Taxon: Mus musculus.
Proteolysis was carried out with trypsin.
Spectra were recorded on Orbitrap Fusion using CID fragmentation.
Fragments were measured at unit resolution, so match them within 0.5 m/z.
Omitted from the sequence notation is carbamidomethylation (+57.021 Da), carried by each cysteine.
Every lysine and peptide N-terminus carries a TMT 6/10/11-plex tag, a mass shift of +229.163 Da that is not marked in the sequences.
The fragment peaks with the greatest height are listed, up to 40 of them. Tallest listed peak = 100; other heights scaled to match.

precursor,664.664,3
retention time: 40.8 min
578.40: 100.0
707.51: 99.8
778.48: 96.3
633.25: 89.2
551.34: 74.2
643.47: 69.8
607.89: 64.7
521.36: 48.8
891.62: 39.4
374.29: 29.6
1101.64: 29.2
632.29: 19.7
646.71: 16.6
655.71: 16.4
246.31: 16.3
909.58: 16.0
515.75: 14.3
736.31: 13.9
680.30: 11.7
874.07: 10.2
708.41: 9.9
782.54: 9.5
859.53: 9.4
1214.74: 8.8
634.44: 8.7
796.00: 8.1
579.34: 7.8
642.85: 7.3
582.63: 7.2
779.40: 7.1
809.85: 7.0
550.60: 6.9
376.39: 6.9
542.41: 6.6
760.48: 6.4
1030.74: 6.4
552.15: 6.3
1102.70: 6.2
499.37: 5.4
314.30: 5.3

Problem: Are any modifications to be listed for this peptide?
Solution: Yes, it carries oxidation on M4.

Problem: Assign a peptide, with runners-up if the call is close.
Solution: {"AQGM(+15.99)PEGGGALAEGFQAR": 0.99}

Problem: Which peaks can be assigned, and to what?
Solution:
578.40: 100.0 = y5
707.51: 99.8 = y6
778.48: 96.3 = y7
633.25: 89.2 = ?
551.34: 74.2 = b10^2
643.47: 69.8 = b12^2
607.89: 64.7 = b11^2
521.36: 48.8 = y4
891.62: 39.4 = y8
374.29: 29.6 = y3
1101.64: 29.2 = b10
632.29: 19.7 = y13^2
646.71: 16.6 = ?
655.71: 16.4 = ?
246.31: 16.3 = y2
909.58: 16.0 = b17^2
515.75: 14.3 = b9^2
736.31: 13.9 = b14^2
680.30: 11.7 = y14^2
874.07: 10.2 = b16^2
708.41: 9.9 = y6 iso1
782.54: 9.5 = y16^2
859.53: 9.4 = b6
1214.74: 8.8 = b11
634.44: 8.7 = ?
796.00: 8.1 = ?
579.34: 7.8 = y5 iso1
642.85: 7.3 = ?
582.63: 7.2 = ?
779.40: 7.1 = y7 iso1
809.85: 7.0 = b15^2
550.60: 6.9 = ?
376.39: 6.9 = ?
542.41: 6.6 = b10-H2O^2
760.48: 6.4 = y7-H2O
1030.74: 6.4 = b9
552.15: 6.3 = ?
1102.70: 6.2 = b10 iso1
499.37: 5.4 = ?
314.30: 5.3 = ?

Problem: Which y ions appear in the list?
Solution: y2, y3, y4, y5, y6, y7, y8, y13, y14 and y16.

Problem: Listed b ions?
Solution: b6, b9, b10, b11, b12, b14, b15, b16 and b17.